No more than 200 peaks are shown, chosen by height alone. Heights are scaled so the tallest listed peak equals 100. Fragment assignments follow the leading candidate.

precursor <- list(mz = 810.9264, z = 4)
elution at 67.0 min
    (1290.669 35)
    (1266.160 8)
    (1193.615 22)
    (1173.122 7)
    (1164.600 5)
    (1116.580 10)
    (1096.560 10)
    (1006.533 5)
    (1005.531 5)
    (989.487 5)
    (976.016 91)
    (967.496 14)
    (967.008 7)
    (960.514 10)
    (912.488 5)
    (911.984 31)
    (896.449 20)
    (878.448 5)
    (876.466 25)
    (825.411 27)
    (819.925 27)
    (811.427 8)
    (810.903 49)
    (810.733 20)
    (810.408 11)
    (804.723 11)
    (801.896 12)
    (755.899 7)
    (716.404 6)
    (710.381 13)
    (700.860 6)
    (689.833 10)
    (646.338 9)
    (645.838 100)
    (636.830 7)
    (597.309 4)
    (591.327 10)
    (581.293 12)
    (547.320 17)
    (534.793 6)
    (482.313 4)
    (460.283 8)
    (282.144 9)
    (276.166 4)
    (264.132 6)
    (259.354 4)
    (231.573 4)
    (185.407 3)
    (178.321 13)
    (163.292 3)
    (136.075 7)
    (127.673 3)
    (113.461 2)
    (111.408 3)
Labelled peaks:
* 136.075 = imm(Y)
* 264.132 = int. PPS-H2O
* 276.166 = y2
* 282.144 = int. PPS
* 460.283 = y4
* 482.313 = b4
* 534.793 = b9 2+
* 547.320 = y5
* 581.293 = int. PPSLAD
* 591.327 = b10 2+
* 597.309 = y11 2+
* 636.830 = y12-H2O 2+
* 645.838 = y12 2+
* 646.338 = y12 2+ isotope
* 700.860 = y13-H2O 2+
* 710.381 = y6
* 755.899 = b13 2+
* 819.925 = b14 2+
* 825.411 = y7
* 876.466 = b15 2+
* 878.448 = y8-H2O
* 896.449 = y8
* 911.984 = b16 2+
* 912.488 = b16 2+ isotope
* 967.008 = b17-H2O 2+
* 967.496 = b17-NH3 2+
* 976.016 = b17 2+
* 1096.560 = y10
* 1116.580 = b20 2+
* 1164.600 = b21-NH3 2+
* 1173.122 = b21 2+
* 1193.615 = y11
* 1266.160 = b23 2+
* 1290.669 = y12
Interpretation: KKPQTEQLDLSNQQLAQPPSLADYSALTR
Chance of being right: 99%
Mods: none; Formula: C140H230N40O48; Monoisotopic mass: 3239.6786 Da; Precursor error: -0.7 ppm; Explained intensity: 76%; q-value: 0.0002

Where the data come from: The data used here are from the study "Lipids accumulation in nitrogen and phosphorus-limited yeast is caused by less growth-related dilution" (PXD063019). The study's record names Yarrowia lipolytica and Rhodotorula toruloides. Proteins were proteolysed with trypsin. MS2 fragmentation method: HCD.